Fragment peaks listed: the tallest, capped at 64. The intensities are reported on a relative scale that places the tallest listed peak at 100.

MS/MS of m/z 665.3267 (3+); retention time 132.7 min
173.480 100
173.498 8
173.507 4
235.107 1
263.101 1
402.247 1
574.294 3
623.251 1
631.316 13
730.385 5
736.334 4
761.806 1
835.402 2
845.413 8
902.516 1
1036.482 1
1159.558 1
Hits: {"DFVM[Oxidation]NLVNSLDVGGDNIR": "confident, 99%"}
Modified residues: oxidation on M4 | Chemical formula: C84H136N24O30S | Bond coverage: 10 of 17 | Precursor neutral mass: 1992.958 Da | Order taken from the database: D1-F2, V3-N5, N8-S9, G14-D15, N16-R18
What each peak is:
y3 402.247
y5 574.294
y6 631.316
y7 730.385
y8 845.413
b2 263.101
b5 623.251
b6 736.334
b7 835.402
b9 1036.482
a2 235.107

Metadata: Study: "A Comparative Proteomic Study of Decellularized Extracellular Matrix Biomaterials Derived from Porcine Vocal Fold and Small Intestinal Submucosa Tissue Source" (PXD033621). Sample origin: Sus scrofa. The protease used was trypsin. The instrument was Orbitrap Fusion.